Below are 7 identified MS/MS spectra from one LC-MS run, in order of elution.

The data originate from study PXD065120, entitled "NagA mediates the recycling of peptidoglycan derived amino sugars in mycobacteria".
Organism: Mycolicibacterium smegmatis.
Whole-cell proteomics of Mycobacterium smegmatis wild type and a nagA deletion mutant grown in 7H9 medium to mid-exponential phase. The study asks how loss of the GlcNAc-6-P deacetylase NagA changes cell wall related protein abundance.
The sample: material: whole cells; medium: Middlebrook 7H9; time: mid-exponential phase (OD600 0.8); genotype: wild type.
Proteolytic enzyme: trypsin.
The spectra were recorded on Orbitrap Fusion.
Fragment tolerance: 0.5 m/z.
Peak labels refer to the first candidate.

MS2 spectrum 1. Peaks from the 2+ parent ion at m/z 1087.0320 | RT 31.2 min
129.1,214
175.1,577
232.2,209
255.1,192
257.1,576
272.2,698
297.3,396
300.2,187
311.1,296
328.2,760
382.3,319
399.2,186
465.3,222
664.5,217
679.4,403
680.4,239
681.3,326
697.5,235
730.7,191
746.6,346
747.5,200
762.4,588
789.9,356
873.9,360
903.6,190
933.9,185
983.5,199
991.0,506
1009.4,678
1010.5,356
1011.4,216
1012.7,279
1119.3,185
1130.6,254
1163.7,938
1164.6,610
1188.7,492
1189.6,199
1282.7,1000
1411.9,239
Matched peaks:
175.1	y1 +R
1282.7	y13
789.9	y16 2+ +PAQ
873.9	y18 2+ +PA
129.1	b2 +AG
257.1	b3 +Q
328.2	b4 +A
465.3	y4-H2O
311.1	b4-NH3
300.2	a4
399.2	a5
664.5	a8
Assignment: AGQAVPAPAQPGPTSAASMGNHR
Confidence: probable
Modified residues: none; Theoretical neutral mass: 2172.0494 Da; Intensity explained: 33%

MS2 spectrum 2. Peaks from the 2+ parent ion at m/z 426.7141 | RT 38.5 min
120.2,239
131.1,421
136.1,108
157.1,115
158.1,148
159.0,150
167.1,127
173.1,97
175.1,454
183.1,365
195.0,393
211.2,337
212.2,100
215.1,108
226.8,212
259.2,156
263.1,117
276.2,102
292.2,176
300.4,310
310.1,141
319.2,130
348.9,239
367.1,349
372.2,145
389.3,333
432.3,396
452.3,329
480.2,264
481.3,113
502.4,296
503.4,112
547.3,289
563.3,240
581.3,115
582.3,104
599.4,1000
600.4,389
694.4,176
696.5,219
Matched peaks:
175.1	y1 +R
319.2	y3 +SG
432.3	y4 +L
547.3	y5 +D
694.4	y6 +F
159.0	b2 +SA
157.1	y1-H2O
158.1	y1-NH3
215.1	y2-NH3
131.1	a2
120.2	F immonium
Assignment: SAFDLSGR
Confidence: confident
Modified residues: none; Theoretical neutral mass: 851.4137 Da; Intensity explained: 27%

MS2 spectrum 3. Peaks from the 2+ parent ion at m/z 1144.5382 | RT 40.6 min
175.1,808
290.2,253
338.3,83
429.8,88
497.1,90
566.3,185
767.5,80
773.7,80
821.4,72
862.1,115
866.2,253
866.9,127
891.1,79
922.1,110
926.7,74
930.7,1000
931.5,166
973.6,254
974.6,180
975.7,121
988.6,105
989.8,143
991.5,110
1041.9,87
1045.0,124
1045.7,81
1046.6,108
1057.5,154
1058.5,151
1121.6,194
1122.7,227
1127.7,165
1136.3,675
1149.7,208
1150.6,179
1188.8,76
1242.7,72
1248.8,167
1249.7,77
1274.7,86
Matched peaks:
175.1	y1 +R
290.2	y2 +D
566.3	y4 +FE
1057.5	y9
773.7	y13 2+
866.2	y15 2+ +NA
930.7	y16 2+ +E
1045.0	y18 2+ +LD
862.1	b16 2+
926.7	b17-H2O 2+
Assignment: VTLDENAGFRQPGHAEFEDR
Confidence: probable
Modified residues: none; Theoretical neutral mass: 2287.0618 Da; Intensity explained: 41%

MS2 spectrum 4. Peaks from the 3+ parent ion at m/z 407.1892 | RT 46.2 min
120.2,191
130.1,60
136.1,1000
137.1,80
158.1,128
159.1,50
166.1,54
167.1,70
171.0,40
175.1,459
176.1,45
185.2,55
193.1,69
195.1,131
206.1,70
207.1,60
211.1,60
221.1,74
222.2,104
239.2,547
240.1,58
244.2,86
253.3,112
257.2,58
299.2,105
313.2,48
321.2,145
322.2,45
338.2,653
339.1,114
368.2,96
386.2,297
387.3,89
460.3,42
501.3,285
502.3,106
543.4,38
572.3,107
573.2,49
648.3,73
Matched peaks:
175.1	y1 +R
338.2	y2 +Y
501.3	y3 +Y
572.3	y4 +A
239.2	b2 +TH
386.2	b3 +F
648.3	b5 +FD
158.1	y1-NH3
321.2	y2-NH3
221.1	b2-H2O
211.1	a2
136.1	Y immonium
387.3	b3 isotope
502.3	y3 isotope
573.2	y4 isotope
Assignment: THFFDAYYR
Confidence: confident
Modified residues: none; Theoretical neutral mass: 1218.5458 Da; Intensity explained: 68%

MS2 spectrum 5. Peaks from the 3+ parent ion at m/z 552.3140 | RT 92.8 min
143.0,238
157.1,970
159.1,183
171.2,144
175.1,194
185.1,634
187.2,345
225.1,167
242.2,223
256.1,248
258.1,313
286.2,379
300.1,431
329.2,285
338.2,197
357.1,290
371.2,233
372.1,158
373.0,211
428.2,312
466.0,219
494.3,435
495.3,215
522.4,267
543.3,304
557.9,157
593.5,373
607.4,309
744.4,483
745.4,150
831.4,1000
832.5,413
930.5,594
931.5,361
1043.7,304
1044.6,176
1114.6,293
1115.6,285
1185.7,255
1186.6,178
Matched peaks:
175.1	y1 +R
338.2	y2 +Y
494.3	y4 +GV
607.4	y5 +I
744.4	y6 +H
373.0	y6 2+
831.4	y7 +S
930.5	y8 +V
466.0	y8 2+
1043.7	y9 +L
522.4	y9 2+
1114.6	y10 +A
557.9	y10 2+
1185.7	y11 +A
593.5	y11 2+
185.1	b2 +LA
300.1	b3 +D
371.2	b4 +A
157.1	a2 or y1-H2O
745.4	y6 isotope
832.5	y7 isotope
931.5	y8 isotope
1044.6	y9 isotope
1186.6	y11 isotope
Assignment: LADAVAALVSHIGVYR
Confidence: confident
Modified residues: none; Theoretical neutral mass: 1653.9202 Da; Intensity explained: 68%

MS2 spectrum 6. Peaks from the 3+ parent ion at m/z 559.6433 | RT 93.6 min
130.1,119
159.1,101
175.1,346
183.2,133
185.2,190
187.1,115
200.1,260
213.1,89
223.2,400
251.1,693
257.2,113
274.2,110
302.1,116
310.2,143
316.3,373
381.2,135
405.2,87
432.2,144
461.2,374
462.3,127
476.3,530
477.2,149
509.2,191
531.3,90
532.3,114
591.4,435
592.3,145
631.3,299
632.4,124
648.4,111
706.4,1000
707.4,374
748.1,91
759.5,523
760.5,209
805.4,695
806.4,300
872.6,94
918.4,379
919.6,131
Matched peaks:
175.1	y1 +R
274.2	y2 +V
405.2	y3 +M
476.3	y4 +A
591.4	y5 +D
706.4	y6 +D
805.4	y7 +V
918.4	y8 +L
251.1	b2 +HI
461.2	b4 +PL
631.3	b6 +VA
316.3	b6 2+
759.5	b7 +Q
872.6	b8 +L
257.2	y2-NH3
223.2	a2
462.3	b4 isotope
477.2	y4 isotope
592.3	y5 isotope
632.4	b6 isotope
707.4	y6 isotope
760.5	b7 isotope
806.4	y7 isotope
919.6	y8 isotope
Assignment: HIPLVAQLVDDAMVR
Confidence: confident
Modified residues: none; Theoretical neutral mass: 1675.9080 Da; Intensity explained: 79%

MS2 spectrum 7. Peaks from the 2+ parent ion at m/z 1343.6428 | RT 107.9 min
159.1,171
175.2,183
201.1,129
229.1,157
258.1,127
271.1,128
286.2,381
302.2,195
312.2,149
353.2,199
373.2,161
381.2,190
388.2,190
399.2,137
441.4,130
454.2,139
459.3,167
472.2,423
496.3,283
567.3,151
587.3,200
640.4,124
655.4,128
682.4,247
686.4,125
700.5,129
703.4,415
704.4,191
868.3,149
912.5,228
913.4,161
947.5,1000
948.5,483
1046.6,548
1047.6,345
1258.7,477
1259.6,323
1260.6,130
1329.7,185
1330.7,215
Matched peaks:
175.2	y1 +R
388.2	y4 +GGV
459.3	y5 +A
703.4	y7 +PF
947.5	y9 +PF
1046.6	y10 +V
1258.7	y12 +PD
1329.7	y13 +A
229.1	b2 +EV
286.2	b3 +G
399.2	b4 +L
700.5	b7 +DAD
686.4	y7-NH3
381.2	b4-H2O
496.3	b5-H2O
567.3	b6-H2O
682.4	b7-H2O
868.3	b8-H2O
201.1	a2
258.1	a3
159.1	W immonium
704.4	y7 isotope
948.5	y9 isotope
1047.6	y10 isotope
1259.6	y12 isotope
Assignment: EVGLDADWVDAADAPDVPFPFAGGVR
Confidence: probable
Modified residues: none; Theoretical neutral mass: 2685.2711 Da; Intensity explained: 72%